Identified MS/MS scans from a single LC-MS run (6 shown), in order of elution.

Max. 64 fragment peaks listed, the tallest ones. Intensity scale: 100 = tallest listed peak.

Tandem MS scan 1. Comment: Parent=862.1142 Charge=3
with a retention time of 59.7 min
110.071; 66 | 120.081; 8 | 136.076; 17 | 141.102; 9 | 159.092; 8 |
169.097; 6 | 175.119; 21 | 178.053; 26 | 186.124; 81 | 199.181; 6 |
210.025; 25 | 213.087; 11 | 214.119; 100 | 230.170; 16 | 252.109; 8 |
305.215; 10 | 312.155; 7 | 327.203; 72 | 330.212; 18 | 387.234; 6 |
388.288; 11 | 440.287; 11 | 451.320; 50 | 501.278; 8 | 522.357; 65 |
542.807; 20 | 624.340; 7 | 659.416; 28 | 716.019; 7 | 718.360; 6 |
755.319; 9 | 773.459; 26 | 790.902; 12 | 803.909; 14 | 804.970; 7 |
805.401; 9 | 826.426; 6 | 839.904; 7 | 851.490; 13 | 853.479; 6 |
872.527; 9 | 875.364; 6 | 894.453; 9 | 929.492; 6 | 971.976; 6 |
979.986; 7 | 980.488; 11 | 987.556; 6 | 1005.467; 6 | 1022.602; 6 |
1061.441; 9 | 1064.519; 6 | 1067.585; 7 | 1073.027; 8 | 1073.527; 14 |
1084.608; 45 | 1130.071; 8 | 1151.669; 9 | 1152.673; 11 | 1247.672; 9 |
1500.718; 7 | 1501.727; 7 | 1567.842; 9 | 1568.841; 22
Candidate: NVIIWGNHSSTQYPDVNHAK[TMTpro]
Chance of being right: 99%
Chemical formula: C109[13C]7H175N31[15N]2O34 | Explained intensity: 70% | Bonds covered: 13 of 19 | From protein: Malate dehydrogenase, cytoplasmic (Mdh1, P14152) | Protein's organism: Mus musculus | Measured neutral mass: 2583.321 Da | Residues whose order the peaks leave open: N1-V2, G6-N7, H8-Q12
Peak assignments:
110.071	immonium H
136.076	immonium Y
159.092	immonium W
186.124	a2+
213.087	internal-PD
214.119	b2+
252.109	internal-NH
305.215	tag ion
312.155	internal-PDV
327.203	b3+
330.212	y3++
387.234	y4++
440.287	b4+
451.320	y1+
522.357	y2+
542.807	y7++
624.340	y8++
659.416	y3+
773.459	y4+
872.527	y5+
894.453	y13++
979.986	y15++
980.488	y15++ isotope
987.556	y6+
1064.519	y16-NH3++
1067.585	y7-NH3+
1073.027	y16++
1073.527	y16++ isotope
1084.608	y7+
1247.672	y8+
1500.718	b13+
1501.727	b13+ isotope

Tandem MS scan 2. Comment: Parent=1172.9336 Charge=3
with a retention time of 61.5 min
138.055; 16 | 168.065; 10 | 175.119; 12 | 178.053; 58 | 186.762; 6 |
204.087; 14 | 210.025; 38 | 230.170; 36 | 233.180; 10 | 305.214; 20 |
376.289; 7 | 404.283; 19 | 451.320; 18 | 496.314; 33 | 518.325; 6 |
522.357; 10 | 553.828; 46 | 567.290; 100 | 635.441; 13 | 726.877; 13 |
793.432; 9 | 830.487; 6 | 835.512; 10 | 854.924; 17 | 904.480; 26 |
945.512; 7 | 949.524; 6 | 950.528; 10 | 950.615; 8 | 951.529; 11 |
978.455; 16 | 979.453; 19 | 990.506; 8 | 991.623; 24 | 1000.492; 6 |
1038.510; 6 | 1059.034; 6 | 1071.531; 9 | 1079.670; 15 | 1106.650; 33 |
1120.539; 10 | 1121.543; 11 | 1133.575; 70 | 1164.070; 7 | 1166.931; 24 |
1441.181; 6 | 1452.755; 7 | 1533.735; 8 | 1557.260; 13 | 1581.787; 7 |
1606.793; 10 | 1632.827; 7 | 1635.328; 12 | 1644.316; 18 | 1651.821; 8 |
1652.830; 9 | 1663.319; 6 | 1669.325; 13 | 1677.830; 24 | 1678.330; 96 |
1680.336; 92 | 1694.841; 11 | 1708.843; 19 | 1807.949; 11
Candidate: [TMTpro]-VNK[TMTpro]EC[Carbamidomethyl]C[Carbamidomethyl]HGDLLEC[Carbamidomethyl]ADDRAELAK[TMTpro] at M+1
Chance of being right: 99%
Chemical formula: C128[13C]21H246N36[15N]6O48S3 | Explained intensity: 33% | Bonds covered: 13 of 21 | From protein: Albumin (Alb, P07724) | Protein's organism: Mus musculus | Measured neutral mass: 3515.779 Da (M+1 peak) | Residues whose order the peaks leave open: K3-E4, G8-D9, C13-D15, R17-E19
Peak assignments:
305.214	tag ion
376.289	a1+
404.283	b1+
451.320	y1+
496.314	y6++
518.325	b2+
522.357	y2+
553.828	y7++
635.441	y3+
726.877	y10++
854.924	b9++
904.480	y13++
990.506	y15++
991.623	y6+
1059.034	y16++
1079.670	b4+
1106.650	y7+
1166.931	p-NH3+++
1441.181	b19++
1452.755	y10+
1581.787	y11+
1677.830	y12-NH3+
1708.843	b9+
1807.949	y13+

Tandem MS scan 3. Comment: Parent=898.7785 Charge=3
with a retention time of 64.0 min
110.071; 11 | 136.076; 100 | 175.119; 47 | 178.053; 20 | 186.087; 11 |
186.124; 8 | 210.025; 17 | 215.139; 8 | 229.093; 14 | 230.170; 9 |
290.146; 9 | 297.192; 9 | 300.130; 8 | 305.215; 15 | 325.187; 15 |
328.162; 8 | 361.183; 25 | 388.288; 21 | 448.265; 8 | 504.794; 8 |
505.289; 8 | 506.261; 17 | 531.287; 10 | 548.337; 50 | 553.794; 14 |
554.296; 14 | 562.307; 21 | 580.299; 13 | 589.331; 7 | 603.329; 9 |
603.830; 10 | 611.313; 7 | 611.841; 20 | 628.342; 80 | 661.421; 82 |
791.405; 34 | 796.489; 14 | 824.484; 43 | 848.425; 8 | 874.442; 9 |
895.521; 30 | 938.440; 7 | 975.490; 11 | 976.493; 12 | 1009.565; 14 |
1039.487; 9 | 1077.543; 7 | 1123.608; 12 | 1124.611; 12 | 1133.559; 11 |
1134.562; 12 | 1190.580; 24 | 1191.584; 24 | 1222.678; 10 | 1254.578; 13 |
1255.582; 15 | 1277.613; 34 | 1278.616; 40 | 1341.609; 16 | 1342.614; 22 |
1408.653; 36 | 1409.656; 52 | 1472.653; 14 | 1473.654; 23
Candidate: K[TMTpro]DLYANNVMSGGTTM[Oxidation]YPGIADR
Chance of being right: 98%
Chemical formula: C109[13C]7H185N29[15N]2O38S2 | Explained intensity: 86% | Bonds covered: 17 of 21 | From protein: Actin, alpha skeletal muscle (Acta1, P68134) | Protein's organism: Mus musculus | Measured neutral mass: 2693.314 Da | Residues whose order the peaks leave open: K1-D2, G11-T13, G18-I19
Peak assignments:
136.076	immonium Y
175.119	y1+
186.087	internal-AN
229.093	internal-NN
290.146	y2+
300.130	internal-ANN
305.215	tag ion
328.162	internal-NNV
361.183	y3+
448.265	b5++
505.289	b6++
531.287	y5+
548.337	b2+
553.794	b7-NH3++
554.296	b7-NH3++ isotope
562.307	b7++
603.329	b8-NH3++
603.830	b8-NH3++ isotope
611.313	y6-NH3+
611.841	b8++
628.342	y6+
661.421	b3+
791.405	y7+
796.489	a4+
824.484	b4+
874.442	y8-CH4SO+
895.521	b5+
938.440	y8+
975.490	y9-CH4SO+
976.493	y9-CH4SO+ isotope
1009.565	b6+
1039.487	y9+
1123.608	b7+
1124.611	b7+ isotope
1133.559	y11-CH4SO+
1134.562	y11-CH4SO+ isotope
1190.580	y12-CH4SO+
1191.584	y12-CH4SO+ isotope
1222.678	b8+
1254.578	y12+
1255.582	y12+ isotope
1277.613	y13-CH4SO+
1278.616	y13-CH4SO+ isotope
1341.609	y13+
1342.614	y13+ isotope
1408.653	y14-CH4SO+
1409.656	y14-CH4SO+ isotope
1472.653	y14+
1473.654	y14+ isotope

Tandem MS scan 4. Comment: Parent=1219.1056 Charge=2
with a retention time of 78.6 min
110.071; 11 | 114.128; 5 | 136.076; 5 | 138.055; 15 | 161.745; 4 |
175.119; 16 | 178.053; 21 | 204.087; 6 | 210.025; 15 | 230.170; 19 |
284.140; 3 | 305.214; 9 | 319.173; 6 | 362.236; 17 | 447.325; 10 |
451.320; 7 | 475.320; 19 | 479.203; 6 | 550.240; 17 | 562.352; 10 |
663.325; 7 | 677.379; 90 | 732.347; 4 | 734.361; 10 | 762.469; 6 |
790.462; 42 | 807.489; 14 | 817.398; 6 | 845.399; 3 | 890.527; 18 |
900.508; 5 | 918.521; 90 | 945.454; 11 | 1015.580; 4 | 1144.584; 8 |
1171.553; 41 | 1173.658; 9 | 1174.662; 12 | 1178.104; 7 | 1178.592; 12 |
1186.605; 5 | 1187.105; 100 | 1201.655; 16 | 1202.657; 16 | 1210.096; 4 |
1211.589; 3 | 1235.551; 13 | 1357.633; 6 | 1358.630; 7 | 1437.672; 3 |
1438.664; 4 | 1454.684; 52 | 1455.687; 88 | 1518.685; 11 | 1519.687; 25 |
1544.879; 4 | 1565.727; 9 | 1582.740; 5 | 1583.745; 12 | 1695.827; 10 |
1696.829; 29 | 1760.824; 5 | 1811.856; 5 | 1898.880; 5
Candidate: [TMTpro]-GLSDLQPWPEQM[Oxidation]AIAC[Carbamidomethyl]GSR at M+1
Chance of being right: 95%
Runners-up: [TMTpro]-GLSDLQPWP[Oxidation]EQMAIAC[Carbamidomethyl]GSR at M+1 - 5%
Same sequence; the site is what is uncertain.
Chemical formula: C98[13C]7H167N27[15N]2O33S2 | Explained intensity: 81% | Bonds covered: 14 of 18 | From protein: Dolichyl-phosphate beta-glucosyltransferase (Alg5, Q9DB25) | Protein's organism: Mus musculus | Measured neutral mass: 2436.197 Da (M+1 peak) | Residues whose order the peaks leave open: P9-M12, G17-S18
Peak assignments (best match):
175.119	y1+
305.214	tag ion
319.173	y3+
362.236	b1+
447.325	a2+
475.320	b2+
479.203	y4+
550.240	y5+
562.352	b3+
663.325	y6+
677.379	b4+
734.361	y7+
762.469	a5+
790.462	b5+
817.398	y8-CH4SO+
890.527	a6+
900.508	b6-H2O+
918.521	b6+
945.454	y9-CH4SO+
1015.580	b7+
1171.553	y11-CH4SO+
1173.658	a8+
1174.662	a8+ isotope
1186.605	p-CH4SO++
1187.105	p-CH4SO++ isotope
1201.655	b8+
1202.657	b8+ isotope
1210.096	p-NH3++
1235.551	y11+
1357.633	y12-CH4SO+
1358.630	y12-CH4SO+ isotope
1454.684	y13-CH4SO+
1455.687	y13-CH4SO+ isotope
1518.685	y13+
1519.687	y13+ isotope
1582.740	y14-CH4SO+
1583.745	y14-CH4SO+ isotope
1695.827	y15-CH4SO+
1696.829	y15-CH4SO+ isotope

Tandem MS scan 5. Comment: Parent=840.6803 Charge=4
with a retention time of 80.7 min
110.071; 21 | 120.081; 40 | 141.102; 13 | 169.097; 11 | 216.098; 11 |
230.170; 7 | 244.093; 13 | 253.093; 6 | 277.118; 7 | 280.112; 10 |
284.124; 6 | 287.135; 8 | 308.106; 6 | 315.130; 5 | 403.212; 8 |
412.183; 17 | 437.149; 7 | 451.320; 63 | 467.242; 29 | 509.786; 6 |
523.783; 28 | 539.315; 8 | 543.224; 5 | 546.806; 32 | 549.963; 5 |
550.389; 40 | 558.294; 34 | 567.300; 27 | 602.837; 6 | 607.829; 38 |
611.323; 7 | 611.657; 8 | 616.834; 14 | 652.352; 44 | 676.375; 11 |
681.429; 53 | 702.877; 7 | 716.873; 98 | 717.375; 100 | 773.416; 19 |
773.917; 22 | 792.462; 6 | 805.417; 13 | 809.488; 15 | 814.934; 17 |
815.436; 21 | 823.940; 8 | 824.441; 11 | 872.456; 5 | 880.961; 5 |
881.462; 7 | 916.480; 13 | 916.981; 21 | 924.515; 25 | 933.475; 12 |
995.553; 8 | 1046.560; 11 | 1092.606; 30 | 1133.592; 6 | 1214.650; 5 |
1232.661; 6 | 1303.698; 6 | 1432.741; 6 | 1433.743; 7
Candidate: [TMTpro]-AYHEQLSVAEITNAC[Carbamidomethyl]FEPAN[Deamidated]QMVK[TMTpro]
Chance of being right: 98%
Chemical formula: C135[13C]14H233N33[15N]4O46S2 | Explained intensity: 96% | Bonds covered: 21 of 23 | Measured neutral mass: 3358.692 Da | Residues whose order the peaks leave open: A1-Y2, C15-F16
Peak assignments:
110.071	immonium H
120.081	immonium F
141.102	internal-PA-CO
169.097	internal-PA
216.098	internal-TN
244.093	internal-N[Deamidated]Q
277.118	internal-FE
280.112	internal-C[Carbamidomethyl]F-CO
284.124	internal-PAN[Deamidated]
287.135	internal-TNA
308.106	internal-C[Carbamidomethyl]F
315.130	internal-AN[Deamidated]Q
403.212	b4++
412.183	internal-PAN[Deamidated]Q
437.149	internal-C[Carbamidomethyl]FE
451.320	y1+
467.242	b5++
523.783	b6++
539.315	b2+
543.224	internal-PAN[Deamidated]QM
546.806	y7++
550.389	y2+
558.294	b7-H2O++
567.300	b7++
607.829	b8-H2O++
611.323	y8++
616.834	b8++
652.352	b9++
676.375	b3+
681.429	y3+
716.873	b10++
717.375	b10++ isotope
773.416	b11++
773.917	b11++ isotope
792.462	y4-NH3+
805.417	b4+
809.488	y4+
814.934	b12-H2O++
815.436	b12-H2O++ isotope
823.940	b12++
824.441	b12++ isotope
872.456	b13-NH3++
880.961	b13++
881.462	b13++ isotope
916.480	b14++
916.981	b14++ isotope
924.515	y5+
933.475	b5+
995.553	y6+
1046.560	b6+
1092.606	y7+
1133.592	b7+
1214.650	b8-H2O+
1232.661	b8+
1303.698	b9+
1432.741	b10+
1433.743	b10+ isotope

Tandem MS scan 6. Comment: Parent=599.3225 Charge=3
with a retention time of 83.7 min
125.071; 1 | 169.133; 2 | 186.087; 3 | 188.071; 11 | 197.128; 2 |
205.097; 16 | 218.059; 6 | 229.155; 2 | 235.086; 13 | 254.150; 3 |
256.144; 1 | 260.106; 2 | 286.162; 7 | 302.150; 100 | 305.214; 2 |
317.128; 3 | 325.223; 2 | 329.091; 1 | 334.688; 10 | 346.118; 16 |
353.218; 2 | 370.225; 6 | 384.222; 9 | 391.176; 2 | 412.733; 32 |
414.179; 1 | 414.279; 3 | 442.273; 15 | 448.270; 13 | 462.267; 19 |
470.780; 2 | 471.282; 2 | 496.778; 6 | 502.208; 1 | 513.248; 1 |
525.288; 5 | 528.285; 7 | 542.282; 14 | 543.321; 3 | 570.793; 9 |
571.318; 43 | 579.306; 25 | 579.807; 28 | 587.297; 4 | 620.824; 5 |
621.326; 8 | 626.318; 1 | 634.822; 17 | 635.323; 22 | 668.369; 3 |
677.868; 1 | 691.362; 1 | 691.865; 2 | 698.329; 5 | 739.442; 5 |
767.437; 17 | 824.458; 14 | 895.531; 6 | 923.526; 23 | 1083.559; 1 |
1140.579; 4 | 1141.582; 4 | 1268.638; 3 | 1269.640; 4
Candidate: [TMTpro]-HEPVGVC[Carbamidomethyl]GQIIPW
Chance of being right: 99%
Chemical formula: C76[13C]7H127N19[15N]2O21S | Explained intensity: 74% | Bonds covered: 12 of 12 | Measured neutral mass: 1794.946 Da | Residues whose order the peaks leave open: none
Peak assignments:
169.133	internal-PV-CO
186.087	internal-GQ
197.128	internal-PV
205.097	y1+
218.059	internal-C[Carbamidomethyl]G
254.150	internal-PVG
260.106	internal-VC[Carbamidomethyl]
286.162	b2++
302.150	y2+
305.214	tag ion
317.128	internal-GVC[Carbamidomethyl]
334.688	b3++
346.118	internal-C[Carbamidomethyl]GQ
353.218	internal-PVGV
384.222	b4++
412.733	b5++
414.279	a1+
442.273	b1+
462.267	b6++
513.248	internal-PVGVC[Carbamidomethyl]
542.282	b7++
543.321	a2+
570.793	b8++
571.318	b2+
634.822	b9++
635.323	b9++ isotope
668.369	b3+
691.362	b10++
691.865	b10++ isotope
739.442	a4+
767.437	b4+
824.458	b5+
895.531	a6+
923.526	b6+
1083.559	b7+
1140.579	b8+
1141.582	b8+ isotope
1268.638	b9+
1269.640	b9+ isotope

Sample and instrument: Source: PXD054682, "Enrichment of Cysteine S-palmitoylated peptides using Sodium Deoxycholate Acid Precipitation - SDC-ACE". The study's record names Acyrthosiphon pisum and Mus musculus. Recorded for this sample: material: tissue membrane protein fraction (pooled TMT mix of six tissues); tmt channels: kidney, heart, brain, liver, brown adipose tissue, white adipose tissue (2 replicates each), tissue mixture; extract: SDC-ACE enriched de-palmitoylated peptides; method: TMTpro labelling, high pH RP fractionation, Orbitrap Exploris 480, HCD; fraction: high pH fraction 04. The proteins were cleaved with trypsin. Note that fragmentation was by HCD.